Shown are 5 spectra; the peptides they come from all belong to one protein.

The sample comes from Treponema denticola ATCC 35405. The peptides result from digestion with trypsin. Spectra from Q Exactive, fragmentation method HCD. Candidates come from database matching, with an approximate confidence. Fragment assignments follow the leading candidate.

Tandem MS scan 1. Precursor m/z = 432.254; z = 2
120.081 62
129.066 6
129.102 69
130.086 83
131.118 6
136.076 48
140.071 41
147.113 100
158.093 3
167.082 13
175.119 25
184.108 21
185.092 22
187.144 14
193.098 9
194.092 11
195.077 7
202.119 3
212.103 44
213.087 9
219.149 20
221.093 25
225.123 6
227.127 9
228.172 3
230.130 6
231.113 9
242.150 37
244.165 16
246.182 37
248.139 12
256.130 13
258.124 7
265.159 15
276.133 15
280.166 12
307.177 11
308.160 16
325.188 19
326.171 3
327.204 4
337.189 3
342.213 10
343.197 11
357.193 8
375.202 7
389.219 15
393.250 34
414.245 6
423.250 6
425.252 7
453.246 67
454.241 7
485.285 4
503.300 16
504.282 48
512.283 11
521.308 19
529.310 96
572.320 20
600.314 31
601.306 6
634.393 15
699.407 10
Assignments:
ion	m/z
y1	147.113
y2	246.182
y3	393.250
y4	521.308
y5	634.393
b3	343.197
y1-H2O	129.102
y1-NH3	130.086
y2-H2O	228.172
y4-H2O	503.300
y4-NH3	504.282
b2-H2O	212.103
b2-NH3	213.087
b3-H2O	325.188
b3-NH3	326.171
b4-H2O	453.246
b5-H2O	600.314
a2	202.119
precursor-H2O^2	423.250
int IQ	242.150
int QF-CO	248.139
int QF	276.133
int QFV	375.202
int IQF	389.219
F immonium	120.081
ID: QTIQFVK
Match confidence: 99%

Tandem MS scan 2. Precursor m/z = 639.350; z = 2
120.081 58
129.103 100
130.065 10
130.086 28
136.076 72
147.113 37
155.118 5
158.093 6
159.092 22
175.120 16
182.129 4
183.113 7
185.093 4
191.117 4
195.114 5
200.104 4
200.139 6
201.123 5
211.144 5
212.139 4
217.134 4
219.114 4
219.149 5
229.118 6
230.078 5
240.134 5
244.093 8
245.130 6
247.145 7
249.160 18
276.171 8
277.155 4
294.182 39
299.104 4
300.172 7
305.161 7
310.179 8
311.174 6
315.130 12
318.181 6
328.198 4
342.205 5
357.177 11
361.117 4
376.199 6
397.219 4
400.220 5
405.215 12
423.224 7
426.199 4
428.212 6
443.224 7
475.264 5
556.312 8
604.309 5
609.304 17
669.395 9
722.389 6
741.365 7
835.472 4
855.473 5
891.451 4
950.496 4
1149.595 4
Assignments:
ion	m/z
y1	147.113
y2	294.182
y3	423.224
y4	609.304
y5	722.389
y6	835.472
y7	950.496
y9	1149.595
b2	200.139
b3	328.198
b4	443.224
b5	556.312
b6	669.395
b7	855.473
y1-H2O	129.103
y1-NH3	130.086
y2-H2O	276.171
y2-NH3	277.155
y3-H2O	405.215
b2-H2O	182.129
b2-NH3	183.113
b3-NH3	311.174
b4-NH3	426.199
int AQ	200.104
int DI-CO	201.123
int DI	229.118
int QD	244.093
int IW	300.172
int AQD	315.130
int DII	342.205
int QDI	357.177
int AQDI	428.212
F immonium	120.081
W immonium	159.092
ID: KAQDIIWEFK
Match confidence: 99%

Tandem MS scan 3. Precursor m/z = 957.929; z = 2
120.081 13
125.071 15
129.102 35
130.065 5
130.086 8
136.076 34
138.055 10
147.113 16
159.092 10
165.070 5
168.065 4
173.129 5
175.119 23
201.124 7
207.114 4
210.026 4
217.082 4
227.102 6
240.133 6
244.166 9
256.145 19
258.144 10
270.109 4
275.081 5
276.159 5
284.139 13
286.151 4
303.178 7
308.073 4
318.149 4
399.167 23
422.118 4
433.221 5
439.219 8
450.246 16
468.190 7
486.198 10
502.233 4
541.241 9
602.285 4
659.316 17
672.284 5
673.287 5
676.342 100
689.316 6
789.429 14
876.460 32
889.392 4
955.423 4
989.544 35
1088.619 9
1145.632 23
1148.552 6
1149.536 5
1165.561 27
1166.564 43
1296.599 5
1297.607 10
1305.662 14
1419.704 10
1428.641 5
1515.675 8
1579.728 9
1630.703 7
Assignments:
ion	m/z
y1	175.119
y2	303.178
y3	450.246
y5	676.342
y6	789.429
y7	876.460
y8	989.544
y9	1088.619
y10	1145.632
y11	1305.662
y12	1419.704
y13	1579.728
y2-NH3	286.151
y3-NH3	433.221
y5-NH3	659.316
int LS-CO	173.129
int LS	201.124
int PE	227.102
int C(+57.02)N	275.081
int M(+15.99)C(+57.02)	308.073
int M(+15.99)C(+57.02)N	422.118
int PEFQ	502.233
F immonium	120.081
ID: STM(+15.99)C(+57.02)NC(+57.02)GVLSIPEFQR
Match confidence: 99%

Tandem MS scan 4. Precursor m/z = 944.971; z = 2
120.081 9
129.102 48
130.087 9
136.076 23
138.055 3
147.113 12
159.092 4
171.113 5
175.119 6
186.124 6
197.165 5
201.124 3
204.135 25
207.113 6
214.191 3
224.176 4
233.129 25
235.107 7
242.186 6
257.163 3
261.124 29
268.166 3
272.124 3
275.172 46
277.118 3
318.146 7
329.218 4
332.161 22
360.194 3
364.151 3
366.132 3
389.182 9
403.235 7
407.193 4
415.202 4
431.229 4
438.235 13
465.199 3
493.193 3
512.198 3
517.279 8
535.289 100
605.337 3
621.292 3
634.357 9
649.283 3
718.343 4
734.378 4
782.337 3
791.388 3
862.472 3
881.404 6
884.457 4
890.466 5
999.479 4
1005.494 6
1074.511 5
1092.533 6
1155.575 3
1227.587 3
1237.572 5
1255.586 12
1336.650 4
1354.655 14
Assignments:
ion	m/z
y1	147.113
y2	204.135
y3	275.172
y4	438.235
y5	535.289
y6	634.357
y8	884.457
y9	999.479
y11	1155.575
b2	242.186
b3	329.218
b6	734.378
b7	791.388
b8	890.466
b9	1005.494
b10	1092.533
b11	1255.586
b12	1354.655
y1-H2O	129.102
y1-NH3	130.087
y2-H2O	186.124
y3-H2O	257.163
b2-H2O	224.176
b10-H2O	1074.511
b11-H2O	1237.572
b12-H2O	1336.650
a2	214.191
a8	862.472
a11	1227.587
int LS	201.124
int SF-CO	207.113
int PY-CO	233.129
int SF	235.107
int PY	261.124
int GVD	272.124
int FE	277.118
int PYA	332.161
int YVP	360.194
int SFE	364.151
int DSY	366.132
int PYAG	389.182
int VPYA	431.229
int VDSY	465.199
int SFEE	493.193
F immonium	120.081
Y immonium	136.076
ID: KLSFEEGVDSYVPYAGK
Match confidence: 99%

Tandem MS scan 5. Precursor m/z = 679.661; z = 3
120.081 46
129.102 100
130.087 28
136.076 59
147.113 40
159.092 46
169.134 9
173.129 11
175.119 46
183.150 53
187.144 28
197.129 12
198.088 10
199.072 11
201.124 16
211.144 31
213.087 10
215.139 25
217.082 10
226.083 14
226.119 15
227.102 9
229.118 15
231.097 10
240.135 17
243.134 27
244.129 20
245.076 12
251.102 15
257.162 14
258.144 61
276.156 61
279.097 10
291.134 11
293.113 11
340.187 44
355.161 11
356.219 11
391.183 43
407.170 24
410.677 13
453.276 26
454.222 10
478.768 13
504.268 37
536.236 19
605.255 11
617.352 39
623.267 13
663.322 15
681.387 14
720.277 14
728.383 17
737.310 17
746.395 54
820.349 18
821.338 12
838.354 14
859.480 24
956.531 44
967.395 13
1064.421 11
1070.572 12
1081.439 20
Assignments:
ion	m/z
y1	147.113
y2	276.156
y3	391.183
y4	504.268
y5	617.352
y6	746.395
y7	859.480
y8	956.531
y8^2	478.768
y9	1070.572
b2	244.129
b4	536.236
b5	623.267
b6	737.310
b7	838.354
b8	967.395
b9	1081.439
y1-H2O	129.102
y1-NH3	130.087
y2-H2O	258.144
y6-H2O	728.383
b2-H2O	226.119
b2-NH3	227.102
b5-H2O	605.255
b6-NH3	720.277
b7-H2O	820.349
b7-NH3	821.338
b7-H2O^2	410.677
b9-NH3	1064.421
int PL-CO	183.150
int ES-H2O	199.072
int LD-CO	201.124
int PL	211.144
int TE-H2O	213.087
int LE-CO	215.139
int ES	217.082
int LD	229.118
int TE	231.097
int LE	243.134
int DE	245.076
int DY-CO	251.102
int DY	279.097
int YE	293.113
int PLE	340.187
int LEL	356.219
int PLELLD	681.387
Y immonium	136.076
ID: KDYESNTENPLELLDEK
Match confidence: 99%

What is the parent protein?
Inosine-5'-monophosphate dehydrogenase (guaB, Q73JB0).

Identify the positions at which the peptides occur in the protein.
KAQDIIWEFK (184-193), KDYESNTENPLELLDEK (213-229), QTIQFVK (272-278), KLSFEEGVDSYVPYAGK (426-442), STMCNCGVLSIPEFQR (456-471).

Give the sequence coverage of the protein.
67 of the 504 residues, or 13%.